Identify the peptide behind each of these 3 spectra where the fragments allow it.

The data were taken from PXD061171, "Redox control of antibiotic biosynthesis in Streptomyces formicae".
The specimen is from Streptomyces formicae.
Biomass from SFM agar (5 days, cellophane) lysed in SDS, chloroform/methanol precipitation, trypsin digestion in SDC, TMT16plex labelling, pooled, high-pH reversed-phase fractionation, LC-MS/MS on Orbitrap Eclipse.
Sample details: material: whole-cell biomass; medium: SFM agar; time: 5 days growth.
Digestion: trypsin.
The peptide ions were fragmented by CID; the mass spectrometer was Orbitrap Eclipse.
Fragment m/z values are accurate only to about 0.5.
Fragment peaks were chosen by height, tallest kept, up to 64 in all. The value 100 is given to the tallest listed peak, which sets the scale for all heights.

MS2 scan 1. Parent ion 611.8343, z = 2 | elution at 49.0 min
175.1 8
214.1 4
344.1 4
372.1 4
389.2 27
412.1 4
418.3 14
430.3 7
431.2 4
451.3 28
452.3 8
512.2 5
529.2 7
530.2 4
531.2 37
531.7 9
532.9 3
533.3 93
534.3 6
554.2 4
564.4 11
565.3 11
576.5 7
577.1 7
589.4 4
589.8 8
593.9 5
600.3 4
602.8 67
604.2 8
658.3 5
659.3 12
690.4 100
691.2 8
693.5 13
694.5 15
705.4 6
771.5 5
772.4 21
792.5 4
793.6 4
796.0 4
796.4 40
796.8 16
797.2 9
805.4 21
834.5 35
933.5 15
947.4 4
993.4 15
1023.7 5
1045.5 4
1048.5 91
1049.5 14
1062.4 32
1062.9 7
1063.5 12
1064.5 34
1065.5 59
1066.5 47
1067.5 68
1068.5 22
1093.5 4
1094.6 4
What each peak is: 175.1 is y1, 418.3 is b1, 533.3 is b2, 534.3 is b2 13C, 576.5 is a3, 602.8 is prec-H2O++, 604.2 is b3, 690.4 is y6, 691.2 is y6 13C, 705.4 is a4, 805.4 is y7, 947.4 is b6, 1048.5 is b7, 1049.5 is b7 13C
Sequence: [TMTpro]-LDAEVDTR
Chance of being right: 80%

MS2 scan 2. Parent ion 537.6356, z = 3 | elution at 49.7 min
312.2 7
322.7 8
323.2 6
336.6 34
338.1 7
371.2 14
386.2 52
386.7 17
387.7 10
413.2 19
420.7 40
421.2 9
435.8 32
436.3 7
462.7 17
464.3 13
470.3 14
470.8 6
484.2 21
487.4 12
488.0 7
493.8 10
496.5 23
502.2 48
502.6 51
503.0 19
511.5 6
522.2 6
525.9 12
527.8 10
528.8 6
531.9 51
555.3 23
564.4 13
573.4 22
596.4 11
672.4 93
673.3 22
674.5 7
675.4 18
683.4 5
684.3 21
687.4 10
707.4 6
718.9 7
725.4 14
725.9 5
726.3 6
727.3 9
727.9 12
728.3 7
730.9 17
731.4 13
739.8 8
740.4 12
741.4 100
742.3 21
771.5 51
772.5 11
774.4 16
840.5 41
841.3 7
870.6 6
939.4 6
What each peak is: 312.2 is y2, 371.2 is y7++, 413.2 is y3, 420.7 is y8++, 435.8 is b7++, 464.3 is b8++, 470.3 is y9++, 484.2 is y4, 531.9 is prec-H2O+++, 555.3 is y5, 564.4 is b10++, 573.4 is b4, 672.4 is b5, 673.3 is b5 13C, 684.3 is y6, 718.9 is b13++, 741.4 is y7, 742.3 is y7 13C, 771.5 is b6, 772.5 is b6 13C, 840.5 is y8, 841.3 is y8 13C, 870.6 is b7, 939.4 is y9
Sequence: [TMTpro]-GGPGVVVGEAATHR
Chance of being right: 99%

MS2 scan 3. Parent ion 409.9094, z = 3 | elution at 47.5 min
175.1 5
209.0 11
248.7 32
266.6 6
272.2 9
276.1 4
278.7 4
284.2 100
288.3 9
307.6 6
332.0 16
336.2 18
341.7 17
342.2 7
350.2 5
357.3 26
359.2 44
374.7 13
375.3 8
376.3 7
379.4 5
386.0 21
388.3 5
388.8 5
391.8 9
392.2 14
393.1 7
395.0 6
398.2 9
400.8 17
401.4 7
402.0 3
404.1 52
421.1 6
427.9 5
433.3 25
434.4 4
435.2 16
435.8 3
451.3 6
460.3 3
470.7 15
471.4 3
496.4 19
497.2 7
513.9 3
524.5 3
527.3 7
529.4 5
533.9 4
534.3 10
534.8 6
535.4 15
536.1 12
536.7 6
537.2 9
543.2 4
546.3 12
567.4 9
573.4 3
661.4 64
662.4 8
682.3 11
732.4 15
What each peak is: 175.1 is y1, 248.7 is y4++, 284.2 is y5++, 288.3 is y2, 341.7 is y6++, 359.2 is y3, 398.2 is y7++, 404.1 is prec-H2O+++, 433.3 is b2, 434.4 is b2 13C, 435.2 is b6++, 470.7 is b7++, 496.4 is y4, 497.2 is y4 13C, 527.3 is b8++, 546.3 is b3, 567.4 is y5, 661.4 is b4, 662.4 is b4 13C, 682.3 is y6, 732.4 is b5
Sequence: [TMTpro]-AGIDAHALR
Chance of being right: 99%